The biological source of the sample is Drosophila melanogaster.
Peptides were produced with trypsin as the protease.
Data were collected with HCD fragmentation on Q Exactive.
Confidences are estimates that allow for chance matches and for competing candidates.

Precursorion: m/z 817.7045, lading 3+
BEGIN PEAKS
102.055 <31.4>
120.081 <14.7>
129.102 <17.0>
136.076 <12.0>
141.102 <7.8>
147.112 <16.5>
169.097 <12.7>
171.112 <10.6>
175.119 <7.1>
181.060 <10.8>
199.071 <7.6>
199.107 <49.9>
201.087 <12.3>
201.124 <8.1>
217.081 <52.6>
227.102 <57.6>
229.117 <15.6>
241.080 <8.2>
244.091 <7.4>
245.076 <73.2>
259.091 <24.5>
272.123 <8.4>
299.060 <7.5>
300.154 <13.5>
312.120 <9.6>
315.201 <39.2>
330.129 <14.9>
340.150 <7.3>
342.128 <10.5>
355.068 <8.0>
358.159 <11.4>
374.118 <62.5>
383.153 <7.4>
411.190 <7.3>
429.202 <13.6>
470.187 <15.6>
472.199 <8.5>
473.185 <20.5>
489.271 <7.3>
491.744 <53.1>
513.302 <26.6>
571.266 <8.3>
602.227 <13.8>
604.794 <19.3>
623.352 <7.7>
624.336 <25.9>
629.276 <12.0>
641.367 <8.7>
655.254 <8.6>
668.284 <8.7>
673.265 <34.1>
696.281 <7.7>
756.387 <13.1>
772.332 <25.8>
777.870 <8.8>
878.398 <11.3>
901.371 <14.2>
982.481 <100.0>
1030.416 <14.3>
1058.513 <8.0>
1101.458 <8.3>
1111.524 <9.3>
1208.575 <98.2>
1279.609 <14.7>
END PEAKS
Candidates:
  DEEVEAVEEAAAPEPEDQPTPAK: 99%
Modifications: none
Molecular formula: C103H159N25O44
Error: -2.3 ppm
Bonds covered: 17 of 22
Neutral mass: 2450.092 Da
Fragment matches: 982.481: y9, 1208.575: y11, 245.076: b2, 374.118: b3, 227.102: int PE, 491.744: y9++, 217.081: a2, 199.107: int PT, 315.201: y3, 673.265: b6, 102.055: imm E, 513.302: y5, 624.336: y6-NH3, 772.332: b7, 259.091: int EE, 473.185: b4, 604.794: y11++, 129.102: y1-H2O, 147.112: y1, 229.117: int EV, 470.187: int PEDQ, 330.129: int EEA, 1279.609: y12, 1030.416: b9, 901.371: b8, 602.227: b5, 300.154: int VEA, 756.387: y7, 169.097: int AP, 201.087: int EA, 358.159: int EEV, 171.112: int AV, 342.128: int PED, 312.120: int EEA-H2O, 1111.524: y10, 668.284: int PEDQPT, 655.254: b6-H2O, 272.123: int EAA, 1101.458: b10, 241.080: int EE-H2O, 201.124: y2-NH3, 141.102: int AP-CO, 623.352: y6-H2O, 696.281: int PEPEDQ, 244.091: int DQ, 340.150: int EEV-H2O